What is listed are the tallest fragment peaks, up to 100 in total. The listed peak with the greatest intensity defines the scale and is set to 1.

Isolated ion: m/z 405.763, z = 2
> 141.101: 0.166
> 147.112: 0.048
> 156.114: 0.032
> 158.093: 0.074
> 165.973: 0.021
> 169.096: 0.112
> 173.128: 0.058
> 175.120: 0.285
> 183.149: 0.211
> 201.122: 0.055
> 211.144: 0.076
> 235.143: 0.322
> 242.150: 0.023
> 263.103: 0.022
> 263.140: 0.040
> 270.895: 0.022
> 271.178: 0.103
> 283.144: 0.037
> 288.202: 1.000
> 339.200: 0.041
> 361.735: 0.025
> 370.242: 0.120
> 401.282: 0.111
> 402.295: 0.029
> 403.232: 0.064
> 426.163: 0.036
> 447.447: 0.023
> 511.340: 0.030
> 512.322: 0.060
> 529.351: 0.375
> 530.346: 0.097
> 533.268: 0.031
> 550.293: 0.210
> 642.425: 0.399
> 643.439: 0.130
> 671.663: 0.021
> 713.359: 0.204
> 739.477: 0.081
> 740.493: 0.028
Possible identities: {"APLQLLR": "99%"}
Modified residues: none | Calculated monoisotopic mass: 809.5123 Da | Matched intensity: 60% | Bond coverage: 5 of 6 | Organism: Homo sapiens | Neutral mass: 809.511 Da | Residues the ladder does not order: L3-Q4
Identified fragments: 175.120 = y1; 288.202 = y2; 401.282 = y3; 642.425 = y5; 739.477 = y6; 370.242 = y6 2+; 169.096 = b2; 158.093 = y1-NH3; 271.178 = y2-NH3; 512.322 = y4-NH3; 361.735 = y6-NH3 2+; 141.101 = a2; 183.149 = int PL-CO; 211.144 = int PL; 242.150 = int LQ; 339.200 = int PLQ

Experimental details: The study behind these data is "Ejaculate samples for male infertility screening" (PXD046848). Sample species: Homo sapiens. Conditions of this sample: material: spermatozoa; clinical group: healthy normozoospermic fertile. The proteins had been digested by trypsin. Data acquired on Q Exactive HF.